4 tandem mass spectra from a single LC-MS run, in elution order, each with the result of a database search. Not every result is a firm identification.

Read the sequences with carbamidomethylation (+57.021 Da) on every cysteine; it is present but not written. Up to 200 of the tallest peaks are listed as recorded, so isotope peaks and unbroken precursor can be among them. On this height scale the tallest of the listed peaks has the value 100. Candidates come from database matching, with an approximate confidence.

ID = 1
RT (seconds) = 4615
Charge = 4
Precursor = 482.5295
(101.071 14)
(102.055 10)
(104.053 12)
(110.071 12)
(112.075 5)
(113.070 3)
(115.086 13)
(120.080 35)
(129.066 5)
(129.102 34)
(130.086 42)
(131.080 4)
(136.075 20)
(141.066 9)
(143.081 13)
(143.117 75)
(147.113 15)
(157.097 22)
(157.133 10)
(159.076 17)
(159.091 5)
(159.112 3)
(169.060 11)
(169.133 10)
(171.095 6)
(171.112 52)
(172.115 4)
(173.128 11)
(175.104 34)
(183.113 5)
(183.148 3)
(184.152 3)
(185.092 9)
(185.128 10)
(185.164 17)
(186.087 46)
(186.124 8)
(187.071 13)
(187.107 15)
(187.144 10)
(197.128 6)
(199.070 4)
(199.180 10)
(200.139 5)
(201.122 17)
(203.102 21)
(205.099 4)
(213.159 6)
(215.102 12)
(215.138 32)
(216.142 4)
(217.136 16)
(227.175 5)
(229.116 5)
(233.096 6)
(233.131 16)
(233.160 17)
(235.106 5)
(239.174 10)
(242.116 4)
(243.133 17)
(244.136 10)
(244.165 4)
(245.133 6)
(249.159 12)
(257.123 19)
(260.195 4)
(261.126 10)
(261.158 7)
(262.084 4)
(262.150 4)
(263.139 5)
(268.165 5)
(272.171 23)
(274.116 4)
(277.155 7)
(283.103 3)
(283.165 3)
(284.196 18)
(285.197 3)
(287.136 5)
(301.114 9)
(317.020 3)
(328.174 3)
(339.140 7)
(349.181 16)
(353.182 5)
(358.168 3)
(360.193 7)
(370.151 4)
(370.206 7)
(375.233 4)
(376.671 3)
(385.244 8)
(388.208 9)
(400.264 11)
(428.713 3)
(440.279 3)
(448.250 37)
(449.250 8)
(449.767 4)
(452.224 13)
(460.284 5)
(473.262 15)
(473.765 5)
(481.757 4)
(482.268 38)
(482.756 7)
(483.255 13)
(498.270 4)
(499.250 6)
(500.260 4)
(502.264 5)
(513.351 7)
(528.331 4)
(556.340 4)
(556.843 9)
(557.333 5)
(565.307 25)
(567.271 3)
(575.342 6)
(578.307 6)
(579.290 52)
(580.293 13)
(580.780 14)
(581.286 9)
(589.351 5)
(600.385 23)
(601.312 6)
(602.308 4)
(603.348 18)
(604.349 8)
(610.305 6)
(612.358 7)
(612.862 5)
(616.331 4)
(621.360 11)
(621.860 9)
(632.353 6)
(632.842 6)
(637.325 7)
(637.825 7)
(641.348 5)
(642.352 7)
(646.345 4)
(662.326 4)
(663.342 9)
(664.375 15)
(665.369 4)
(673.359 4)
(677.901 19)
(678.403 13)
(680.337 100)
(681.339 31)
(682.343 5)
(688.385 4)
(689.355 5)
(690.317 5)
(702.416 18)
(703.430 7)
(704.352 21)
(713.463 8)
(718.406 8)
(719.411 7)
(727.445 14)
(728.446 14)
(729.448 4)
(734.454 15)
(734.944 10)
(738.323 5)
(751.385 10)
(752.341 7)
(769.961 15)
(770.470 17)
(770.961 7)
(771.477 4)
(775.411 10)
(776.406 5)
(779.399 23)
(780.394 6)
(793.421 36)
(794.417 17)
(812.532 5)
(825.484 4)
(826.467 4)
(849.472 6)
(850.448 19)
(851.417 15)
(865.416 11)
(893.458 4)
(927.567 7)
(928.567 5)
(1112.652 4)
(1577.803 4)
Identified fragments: 272.171: y2, 400.264: y3, 513.351: y4, 600.385: y5, 713.463: y6, 812.532: y7, 927.567: y8, 528.331: y9++, 556.843: y10++, 621.360: y11++, 677.901: y12++, 734.454: y13++, 769.961: y14++, 556.340: y15+++, 575.342: y16+++, 203.102: b2, 612.358: y11-H2O++, 825.484: y15-NH3++, 185.092: b2-H2O, 242.116: b3-H2O, 175.104: a2, 101.071: imm. Q, 102.055: imm. E, 612.862: y11-H2O++ isotope, 621.860: y11++ isotope, 678.403: y12++ isotope, 928.567: y8 isotope
Suggested sequence: TTGQALLEGKDVLSLKPR isolated at M+1, probability 85% or TTGQ(deam)ALLEGKDVLSLKPR, probability 5%
Molecular formula: C84H148N24O27
Theoretical neutral mass: 1925.0946 Da
Matched intensity: 14%

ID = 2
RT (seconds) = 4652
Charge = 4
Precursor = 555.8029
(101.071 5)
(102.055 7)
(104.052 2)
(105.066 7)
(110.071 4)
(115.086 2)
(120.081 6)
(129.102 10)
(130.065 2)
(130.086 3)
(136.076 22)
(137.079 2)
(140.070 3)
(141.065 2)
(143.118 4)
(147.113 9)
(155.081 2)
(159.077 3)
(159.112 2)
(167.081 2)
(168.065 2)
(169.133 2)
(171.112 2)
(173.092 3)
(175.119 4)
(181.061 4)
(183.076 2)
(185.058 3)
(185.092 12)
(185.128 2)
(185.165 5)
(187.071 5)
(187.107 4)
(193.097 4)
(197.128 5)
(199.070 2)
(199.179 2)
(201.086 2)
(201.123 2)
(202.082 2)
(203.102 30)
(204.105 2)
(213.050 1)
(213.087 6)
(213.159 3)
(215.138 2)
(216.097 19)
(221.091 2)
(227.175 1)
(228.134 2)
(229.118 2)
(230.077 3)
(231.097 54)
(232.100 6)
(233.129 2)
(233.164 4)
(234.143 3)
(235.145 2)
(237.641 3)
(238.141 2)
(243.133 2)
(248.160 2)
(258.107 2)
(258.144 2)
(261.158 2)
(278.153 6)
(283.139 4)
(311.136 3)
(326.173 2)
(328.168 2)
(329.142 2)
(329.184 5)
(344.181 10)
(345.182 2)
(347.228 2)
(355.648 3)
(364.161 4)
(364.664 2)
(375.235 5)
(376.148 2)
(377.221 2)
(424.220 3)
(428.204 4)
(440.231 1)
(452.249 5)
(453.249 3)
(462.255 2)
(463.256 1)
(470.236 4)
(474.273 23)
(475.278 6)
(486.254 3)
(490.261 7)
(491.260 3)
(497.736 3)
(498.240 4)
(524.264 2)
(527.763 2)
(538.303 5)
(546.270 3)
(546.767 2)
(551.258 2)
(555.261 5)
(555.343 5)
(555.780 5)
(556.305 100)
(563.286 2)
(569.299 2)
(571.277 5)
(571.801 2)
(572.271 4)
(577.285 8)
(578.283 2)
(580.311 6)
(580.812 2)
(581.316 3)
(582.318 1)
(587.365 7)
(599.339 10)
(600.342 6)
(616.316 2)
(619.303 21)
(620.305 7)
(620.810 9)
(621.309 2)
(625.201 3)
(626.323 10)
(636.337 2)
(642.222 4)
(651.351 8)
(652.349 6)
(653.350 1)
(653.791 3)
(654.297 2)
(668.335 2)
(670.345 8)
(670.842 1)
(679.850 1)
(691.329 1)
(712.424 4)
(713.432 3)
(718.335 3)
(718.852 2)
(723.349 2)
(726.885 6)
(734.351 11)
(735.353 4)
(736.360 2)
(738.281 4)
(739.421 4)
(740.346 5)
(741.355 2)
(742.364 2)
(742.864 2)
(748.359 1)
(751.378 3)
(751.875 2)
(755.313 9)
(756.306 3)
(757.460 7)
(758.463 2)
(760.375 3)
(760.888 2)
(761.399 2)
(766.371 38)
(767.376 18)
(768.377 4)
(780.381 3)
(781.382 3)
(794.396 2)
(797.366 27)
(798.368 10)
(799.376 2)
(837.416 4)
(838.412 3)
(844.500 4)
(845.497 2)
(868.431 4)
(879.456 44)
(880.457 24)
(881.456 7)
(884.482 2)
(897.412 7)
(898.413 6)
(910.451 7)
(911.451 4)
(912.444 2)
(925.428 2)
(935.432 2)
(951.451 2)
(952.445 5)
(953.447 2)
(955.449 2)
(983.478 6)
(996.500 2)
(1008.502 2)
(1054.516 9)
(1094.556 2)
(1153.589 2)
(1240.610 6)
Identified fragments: 147.113: y1, 278.153: y2, 377.221: y3, 474.273: y4, 237.641: y4++, 587.365: y5, 757.460: y7, 844.500: y8, 201.086: b2, 258.107: b3, 329.142: b4, 760.375: b15++, 129.102: y1-H2O, 130.086: y1-NH3, 183.076: b2-H2O, 311.136: b4-H2O, 571.801: b11-H2O++, 723.349: b14-NH3++, 751.378: b15-H2O++, 102.055: a1, 173.092: a2, 101.071: imm. Q, 104.052: imm. M, 110.071: imm. H, 238.141: y4++ isotope, 475.278: y4 isotope, 751.875: b15-H2O++ isotope, 758.463: y7 isotope, 845.497: y8 isotope
Suggested sequence: EAGAPIKHIENQSSGIIPVMK isolated at M+1, probability 90%
Molecular formula: C97H163N27O30S
Theoretical neutral mass: 2218.1780 Da
Matched intensity: 12%

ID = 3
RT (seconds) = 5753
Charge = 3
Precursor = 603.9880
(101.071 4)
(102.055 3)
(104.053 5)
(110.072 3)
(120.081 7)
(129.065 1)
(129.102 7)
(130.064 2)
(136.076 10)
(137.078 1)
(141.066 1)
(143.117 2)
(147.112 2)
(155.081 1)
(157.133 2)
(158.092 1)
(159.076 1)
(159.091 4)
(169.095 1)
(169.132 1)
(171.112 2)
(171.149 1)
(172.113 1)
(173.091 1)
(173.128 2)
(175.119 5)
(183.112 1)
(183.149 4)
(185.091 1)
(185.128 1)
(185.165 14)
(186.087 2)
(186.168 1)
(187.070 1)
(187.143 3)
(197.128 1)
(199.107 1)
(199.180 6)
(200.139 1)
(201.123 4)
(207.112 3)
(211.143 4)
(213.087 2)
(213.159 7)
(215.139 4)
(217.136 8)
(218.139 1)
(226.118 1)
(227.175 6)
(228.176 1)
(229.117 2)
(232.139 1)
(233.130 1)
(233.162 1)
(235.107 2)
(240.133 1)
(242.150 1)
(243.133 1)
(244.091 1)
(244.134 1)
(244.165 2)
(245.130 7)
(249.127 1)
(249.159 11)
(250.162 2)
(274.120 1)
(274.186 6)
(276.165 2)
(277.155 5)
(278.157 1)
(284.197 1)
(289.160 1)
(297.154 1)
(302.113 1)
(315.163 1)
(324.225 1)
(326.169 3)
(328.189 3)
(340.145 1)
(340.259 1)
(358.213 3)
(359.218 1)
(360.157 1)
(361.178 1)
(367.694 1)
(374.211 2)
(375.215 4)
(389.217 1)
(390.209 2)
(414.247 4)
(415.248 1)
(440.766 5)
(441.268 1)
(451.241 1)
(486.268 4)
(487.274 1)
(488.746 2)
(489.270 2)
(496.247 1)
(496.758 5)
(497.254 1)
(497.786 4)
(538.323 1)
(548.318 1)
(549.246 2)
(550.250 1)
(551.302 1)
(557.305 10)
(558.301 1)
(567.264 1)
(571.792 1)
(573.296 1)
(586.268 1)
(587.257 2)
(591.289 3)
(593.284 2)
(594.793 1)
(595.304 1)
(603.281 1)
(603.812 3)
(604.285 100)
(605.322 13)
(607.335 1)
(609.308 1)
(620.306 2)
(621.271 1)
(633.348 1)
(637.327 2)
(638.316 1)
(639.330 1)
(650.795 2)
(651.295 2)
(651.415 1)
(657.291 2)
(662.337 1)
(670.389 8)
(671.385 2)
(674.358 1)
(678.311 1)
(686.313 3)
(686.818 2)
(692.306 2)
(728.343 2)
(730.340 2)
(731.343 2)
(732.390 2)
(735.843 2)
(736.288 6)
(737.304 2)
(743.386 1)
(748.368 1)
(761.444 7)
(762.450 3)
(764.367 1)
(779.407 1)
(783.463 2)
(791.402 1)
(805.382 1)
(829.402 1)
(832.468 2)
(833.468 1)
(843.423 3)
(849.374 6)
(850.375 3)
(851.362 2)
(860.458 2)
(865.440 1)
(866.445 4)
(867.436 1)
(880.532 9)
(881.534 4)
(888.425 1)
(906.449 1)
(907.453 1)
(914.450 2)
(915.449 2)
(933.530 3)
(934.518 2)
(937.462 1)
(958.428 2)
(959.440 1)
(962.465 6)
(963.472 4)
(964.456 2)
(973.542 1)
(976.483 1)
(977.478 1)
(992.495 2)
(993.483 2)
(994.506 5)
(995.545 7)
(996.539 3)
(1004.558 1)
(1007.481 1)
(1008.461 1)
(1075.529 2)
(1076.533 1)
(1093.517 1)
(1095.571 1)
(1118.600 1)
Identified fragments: 175.119: y1, 232.139: y2, 591.289: y5, 728.343: y6, 829.402: y7, 958.428: y8, 593.284: y11++, 650.795: y12++, 686.313: y13++, 735.843: y14++, 227.175: b2, 340.259: b3, 158.092: y1-NH3, 199.180: a2, 102.055: imm. E, 110.072: imm. H, 120.081: imm. F, 651.295: y12++ isotope, 686.818: y13++ isotope, 959.440: y8 isotope
Suggested sequence: LLIVAN(deam)GGIETHPDFGR, probability 90%
Molecular formula: C81H128N22O25
Theoretical neutral mass: 1808.9421 Da
Precursor error: +0.0 ppm
Matched intensity: 9%

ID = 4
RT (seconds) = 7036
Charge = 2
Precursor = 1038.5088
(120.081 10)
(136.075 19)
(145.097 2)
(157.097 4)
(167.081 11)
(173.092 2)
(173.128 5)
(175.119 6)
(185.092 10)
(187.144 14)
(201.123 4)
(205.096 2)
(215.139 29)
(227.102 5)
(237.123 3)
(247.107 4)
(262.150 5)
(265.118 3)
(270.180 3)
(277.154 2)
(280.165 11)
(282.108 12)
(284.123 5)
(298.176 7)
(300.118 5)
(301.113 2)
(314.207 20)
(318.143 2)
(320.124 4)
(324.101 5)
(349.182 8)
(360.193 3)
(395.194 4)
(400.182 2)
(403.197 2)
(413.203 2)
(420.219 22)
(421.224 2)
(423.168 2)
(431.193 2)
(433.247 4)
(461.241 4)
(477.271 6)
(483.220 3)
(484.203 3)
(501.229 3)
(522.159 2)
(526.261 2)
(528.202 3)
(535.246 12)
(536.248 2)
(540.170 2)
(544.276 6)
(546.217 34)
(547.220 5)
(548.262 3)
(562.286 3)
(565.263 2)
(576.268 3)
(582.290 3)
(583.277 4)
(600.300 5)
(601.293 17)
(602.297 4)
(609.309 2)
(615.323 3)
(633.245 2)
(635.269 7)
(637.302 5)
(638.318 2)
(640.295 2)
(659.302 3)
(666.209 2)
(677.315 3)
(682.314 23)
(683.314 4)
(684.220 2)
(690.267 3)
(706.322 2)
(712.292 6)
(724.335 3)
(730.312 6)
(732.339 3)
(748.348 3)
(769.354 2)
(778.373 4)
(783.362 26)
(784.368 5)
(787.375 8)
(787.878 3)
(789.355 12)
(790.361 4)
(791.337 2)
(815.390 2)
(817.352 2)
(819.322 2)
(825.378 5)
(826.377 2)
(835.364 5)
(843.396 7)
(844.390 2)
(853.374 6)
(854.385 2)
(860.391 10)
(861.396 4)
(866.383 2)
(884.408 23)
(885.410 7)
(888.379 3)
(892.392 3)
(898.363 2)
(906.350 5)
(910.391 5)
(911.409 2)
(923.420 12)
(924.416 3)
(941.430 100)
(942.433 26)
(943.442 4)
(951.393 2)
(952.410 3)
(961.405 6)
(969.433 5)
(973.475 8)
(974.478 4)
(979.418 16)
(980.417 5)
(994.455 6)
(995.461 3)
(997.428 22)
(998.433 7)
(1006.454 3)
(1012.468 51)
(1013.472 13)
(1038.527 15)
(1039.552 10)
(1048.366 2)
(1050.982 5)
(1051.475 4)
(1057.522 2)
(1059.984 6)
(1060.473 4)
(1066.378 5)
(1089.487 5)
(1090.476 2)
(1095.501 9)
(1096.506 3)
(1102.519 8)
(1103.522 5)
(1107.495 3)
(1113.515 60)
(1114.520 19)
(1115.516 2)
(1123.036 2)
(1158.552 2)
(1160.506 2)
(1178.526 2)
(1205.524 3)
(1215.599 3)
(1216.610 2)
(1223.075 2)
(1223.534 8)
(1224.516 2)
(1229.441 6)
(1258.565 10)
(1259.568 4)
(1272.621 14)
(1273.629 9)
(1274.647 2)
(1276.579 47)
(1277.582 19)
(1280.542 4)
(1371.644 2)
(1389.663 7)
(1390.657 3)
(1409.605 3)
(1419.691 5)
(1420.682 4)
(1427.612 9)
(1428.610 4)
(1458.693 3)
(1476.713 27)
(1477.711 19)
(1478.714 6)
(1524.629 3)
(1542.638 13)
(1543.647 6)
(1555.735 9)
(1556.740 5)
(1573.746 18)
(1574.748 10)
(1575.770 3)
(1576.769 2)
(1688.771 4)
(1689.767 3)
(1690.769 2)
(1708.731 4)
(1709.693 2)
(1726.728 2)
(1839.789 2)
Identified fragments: 175.119: y1, 601.293: y5, 732.339: y6, 789.355: y7, 860.391: y8, 973.475: y9, 1102.519: y10, 1215.599: y11, 1272.621: y12, 1419.691: y13, 1476.713: y14, 201.123: b2, 501.229: b5, 600.300: b6, 483.220: b5-H2O, 484.203: b5-NH3, 582.290: b6-H2O, 583.277: b6-NH3, 640.295: b7-NH3, 843.396: b9-H2O, 1458.693: b15-NH3, 1555.735: b16-NH3, 173.128: a2, 120.081: imm. F, 602.297: y5 isotope, 790.361: y7 isotope, 861.396: y8 isotope, 974.478: y9 isotope, 1103.522: y10 isotope, 1216.610: y11 isotope, 1273.629: y12 isotope, 1420.682: y13 isotope, 1477.711: y14 isotope, 1478.714: y14 2nd isotope, 1556.740: b16-NH3 isotope
Suggested sequence: TVADNVGFGLELAGMPEAER, probability 75% or SVAENVGFGLELAGMPEAER, probability 25%

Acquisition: Proteins were subjected to digestion with trypsin. Mass spectrometer: Orbitrap Exploris 480. Fragmentation method: HCD.